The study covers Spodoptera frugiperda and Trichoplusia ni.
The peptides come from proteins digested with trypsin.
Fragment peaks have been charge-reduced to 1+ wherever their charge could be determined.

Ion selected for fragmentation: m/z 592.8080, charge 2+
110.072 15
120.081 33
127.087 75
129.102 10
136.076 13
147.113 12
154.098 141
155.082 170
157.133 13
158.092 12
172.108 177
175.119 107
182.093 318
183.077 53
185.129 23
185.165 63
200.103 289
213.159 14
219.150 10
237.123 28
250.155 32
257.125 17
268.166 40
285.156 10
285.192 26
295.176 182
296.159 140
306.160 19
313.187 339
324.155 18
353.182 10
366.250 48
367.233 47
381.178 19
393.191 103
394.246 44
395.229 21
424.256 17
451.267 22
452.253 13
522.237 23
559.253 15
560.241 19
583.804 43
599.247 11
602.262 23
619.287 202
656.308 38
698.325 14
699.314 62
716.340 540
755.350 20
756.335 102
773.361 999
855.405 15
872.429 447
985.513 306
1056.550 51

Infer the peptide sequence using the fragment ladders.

Precursor record: m/z 592.8080 | charge 2+ | neutral mass 1183.601 Da.

Reading the y ions from the C-terminus, with water plus a proton (19.018) as the start:
y1 175.119: +156.101 = R
y2 306.160: +131.041 = M
y3 393.191: +87.031 = S
y4 522.237: +129.046 = E
y5 619.287: +97.050 = P
y6 716.340: +97.053 = P
y7 773.361: +57.021 = G
y8 872.429: +99.068 = V
y9 985.513: +113.084 = L/I
y10 1056.550: +71.037 = A
What remains between the final y ion and the whole peptide (MH+)? 128.06 = Q

b series, read from the N-terminus, beginning at a proton (1.007):
b2 200.103: +199.096 = possibly A + Q (order not shown)
b3 313.187: +113.084 = L/I

Answer: the peptide is QALVGPPESMR, with calculated mass 1183.602 Da. The ladders do not distinguish L from I.

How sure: 0.99
Labelled peaks: y7 773.361, y6 716.340, y8 872.429, b3 313.187, b2-H2O 182.093, y9 985.513, b2 200.103, y5 619.287, b3-H2O 295.176, a2 172.108, internal GP 155.082, b3-NH3 296.159, y1 175.119, y3 393.191, y7-NH3 756.335, internal GP-CO 127.087, internal LV-CO 185.165, y6-NH3 699.314, b2-NH3 183.077, y10 1056.550, internal LVGP 367.233, b4-H2O 394.246, prec-H2O++ 583.804, a3 285.192, y4 522.237, y5-NH3 602.262, internal AL 185.129, b5-H2O 451.267, b4-NH3 395.229, y7-H2O 755.350, internal GPPE 381.178, y2 306.160, internal PPE 324.155, y8-NH3 855.405, y6-H2O 698.325, internal LV 213.159, internal AL-CO 157.133, b5-NH3 452.253, y1-NH3 158.092